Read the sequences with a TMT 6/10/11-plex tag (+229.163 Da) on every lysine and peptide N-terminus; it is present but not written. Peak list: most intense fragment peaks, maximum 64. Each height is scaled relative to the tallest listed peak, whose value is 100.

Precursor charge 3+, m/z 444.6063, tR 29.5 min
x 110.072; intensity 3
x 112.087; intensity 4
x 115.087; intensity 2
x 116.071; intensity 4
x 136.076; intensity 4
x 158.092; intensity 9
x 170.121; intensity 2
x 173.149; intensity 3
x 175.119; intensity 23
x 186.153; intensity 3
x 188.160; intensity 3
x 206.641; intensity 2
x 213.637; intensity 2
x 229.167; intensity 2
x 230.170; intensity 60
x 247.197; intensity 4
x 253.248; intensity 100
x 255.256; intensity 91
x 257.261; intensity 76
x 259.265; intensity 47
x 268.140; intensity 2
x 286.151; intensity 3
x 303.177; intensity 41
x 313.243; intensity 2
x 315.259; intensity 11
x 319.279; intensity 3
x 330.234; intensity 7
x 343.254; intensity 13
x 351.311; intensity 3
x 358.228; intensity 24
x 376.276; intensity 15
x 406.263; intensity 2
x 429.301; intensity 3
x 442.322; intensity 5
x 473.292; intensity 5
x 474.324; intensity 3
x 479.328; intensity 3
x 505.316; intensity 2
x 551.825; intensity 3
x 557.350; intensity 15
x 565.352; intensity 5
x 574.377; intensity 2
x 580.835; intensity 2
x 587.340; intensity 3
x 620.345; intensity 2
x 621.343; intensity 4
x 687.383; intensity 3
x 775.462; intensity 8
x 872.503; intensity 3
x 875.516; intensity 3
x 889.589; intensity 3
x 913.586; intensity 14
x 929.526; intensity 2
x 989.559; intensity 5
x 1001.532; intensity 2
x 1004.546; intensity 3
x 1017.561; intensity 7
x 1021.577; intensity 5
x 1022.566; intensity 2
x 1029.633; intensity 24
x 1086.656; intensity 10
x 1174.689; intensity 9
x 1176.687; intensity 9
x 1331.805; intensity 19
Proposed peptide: IVDKDGAR [99%]
Modifications: only the fixed ones; Chemical formula: C52[13C]8H104N14[15N]2O17; Precursor error: -0.3 ppm; Explained intensity: 33%
Peak assignments: 112.087 R-NH3 immonium, 158.092 y(1)-NH3, 175.119 y(1), 230.170 intact tag, 286.151 y(3)-NH3, 303.177 y(3), 315.259 a(1), 343.254 b(1), 442.322 b(2), 557.350 b(3), 687.383 int. VDKD, 775.462 y(5), 989.559 y(7), 1029.633 b(5), 1086.656 b(6), 1331.805 precursor

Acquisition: Organism of origin: Lathyrus oleraceus subsp. oleraceus. Sample details: material: seed protein isolate. Proteins were cut into peptides with trypsin. The data come from Q Exactive.